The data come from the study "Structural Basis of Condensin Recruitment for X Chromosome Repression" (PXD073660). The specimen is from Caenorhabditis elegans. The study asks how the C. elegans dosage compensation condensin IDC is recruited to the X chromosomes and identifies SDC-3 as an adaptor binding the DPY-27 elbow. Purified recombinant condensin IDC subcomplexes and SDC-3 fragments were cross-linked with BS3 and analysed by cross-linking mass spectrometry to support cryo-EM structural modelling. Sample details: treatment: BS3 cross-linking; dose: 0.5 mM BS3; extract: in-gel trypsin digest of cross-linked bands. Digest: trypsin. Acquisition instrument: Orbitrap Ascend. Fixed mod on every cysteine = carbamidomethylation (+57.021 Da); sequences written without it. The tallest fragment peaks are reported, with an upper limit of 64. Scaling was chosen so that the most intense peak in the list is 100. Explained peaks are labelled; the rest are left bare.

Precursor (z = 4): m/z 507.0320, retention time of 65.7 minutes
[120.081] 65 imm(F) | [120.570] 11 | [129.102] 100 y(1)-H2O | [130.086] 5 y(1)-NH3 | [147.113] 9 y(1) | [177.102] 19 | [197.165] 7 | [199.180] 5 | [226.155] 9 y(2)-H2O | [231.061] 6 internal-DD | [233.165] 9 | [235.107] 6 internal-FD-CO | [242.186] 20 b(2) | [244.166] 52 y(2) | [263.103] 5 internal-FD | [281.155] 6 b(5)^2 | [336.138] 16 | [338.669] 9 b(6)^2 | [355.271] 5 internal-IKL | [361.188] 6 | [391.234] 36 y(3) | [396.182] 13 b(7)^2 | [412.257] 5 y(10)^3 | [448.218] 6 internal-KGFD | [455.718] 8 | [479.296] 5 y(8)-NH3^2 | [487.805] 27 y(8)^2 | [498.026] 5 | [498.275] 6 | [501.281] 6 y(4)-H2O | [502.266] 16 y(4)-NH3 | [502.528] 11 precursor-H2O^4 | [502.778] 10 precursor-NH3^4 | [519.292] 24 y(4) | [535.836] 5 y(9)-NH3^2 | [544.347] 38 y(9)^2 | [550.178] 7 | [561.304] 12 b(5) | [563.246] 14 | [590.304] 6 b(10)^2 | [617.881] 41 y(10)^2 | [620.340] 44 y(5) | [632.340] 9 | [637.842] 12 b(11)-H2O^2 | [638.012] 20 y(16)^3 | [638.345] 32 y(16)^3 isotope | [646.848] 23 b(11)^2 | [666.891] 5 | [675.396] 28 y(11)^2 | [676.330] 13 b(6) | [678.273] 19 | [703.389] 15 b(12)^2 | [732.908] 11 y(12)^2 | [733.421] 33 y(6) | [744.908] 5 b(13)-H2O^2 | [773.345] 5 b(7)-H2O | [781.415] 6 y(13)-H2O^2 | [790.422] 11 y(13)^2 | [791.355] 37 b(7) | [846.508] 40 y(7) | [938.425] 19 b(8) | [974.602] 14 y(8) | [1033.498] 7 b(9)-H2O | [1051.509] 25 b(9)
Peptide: IKGFDDDFIKLLTQFPK
Match confidence: firm
Mods: none | Formula: C97H149N21O26 | Calculated monoisotopic mass: 2024.0983 Da | Explained intensity: 87% | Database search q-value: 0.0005 | Protein match: Zinc finger protein sdc-3 (sdc-3, P34706) | Position in protein: 1862-1878 | Protein's organism: Caenorhabditis elegans